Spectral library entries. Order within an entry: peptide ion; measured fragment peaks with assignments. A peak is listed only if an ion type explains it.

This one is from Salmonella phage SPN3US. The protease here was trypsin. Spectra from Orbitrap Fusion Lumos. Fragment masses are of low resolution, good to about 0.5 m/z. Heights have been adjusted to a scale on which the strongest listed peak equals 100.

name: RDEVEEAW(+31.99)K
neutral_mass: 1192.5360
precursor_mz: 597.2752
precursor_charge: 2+
129.17 -> I=73 a1
147.14 -> I=82 y1
272.21 -> I=23 b2
365.32 -> I=51 y2
401.33 -> I=22 b3
436.28 -> I=40 y3
500.29 -> I=27 b4
565.36 -> I=36 y4
588.66 -> I=87 prec-H2O 2+
629.33 -> I=69 b5
730.42 -> I=23 a6
758.38 -> I=100 b6
759.35 -> I=18 b6 isotope
829.43 -> I=82 b7
1047.50 -> I=58 b8
Conf.: probable, 90%